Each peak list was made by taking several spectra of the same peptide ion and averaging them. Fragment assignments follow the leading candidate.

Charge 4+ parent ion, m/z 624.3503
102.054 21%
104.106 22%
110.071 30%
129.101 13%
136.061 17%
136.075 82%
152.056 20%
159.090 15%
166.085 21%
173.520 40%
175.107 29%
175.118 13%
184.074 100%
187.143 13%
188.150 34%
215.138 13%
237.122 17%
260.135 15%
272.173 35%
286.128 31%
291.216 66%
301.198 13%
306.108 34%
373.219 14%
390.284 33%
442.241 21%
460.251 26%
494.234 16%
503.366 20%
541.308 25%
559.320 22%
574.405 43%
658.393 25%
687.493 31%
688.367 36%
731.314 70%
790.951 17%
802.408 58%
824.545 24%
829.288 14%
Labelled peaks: 102.054 (E immonium) | 110.071 (H immonium) | 136.075 (Y immonium) | 187.143 (internal-LT-CO) | 215.138 (internal-LT) | 260.135 (b1) | 291.216 (y1) | 373.219 (b2) | 390.284 (y2) | 442.241 (b3-H2O) | 460.251 (b3) | 503.366 (y3) | 541.308 (b4-H2O) | 559.320 (b4) | 574.405 (y4) | 658.393 (y10^2) | 687.493 (y5) | 688.367 (b5) | 802.408 (b6) | 824.545 (y6)
Top hit: (itraq4)-DISVENLTYLNTYHLAIVK(itraq4)
P(correct): 0.99
Molecular formula: C109[13C]6H184N26[15N]2O33
Organism: Plasmodium falciparum
Order taken from the database: L7-Y9, L10-Y13

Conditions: Source species: Plasmodium falciparum. Peptide fragmentation: HCD.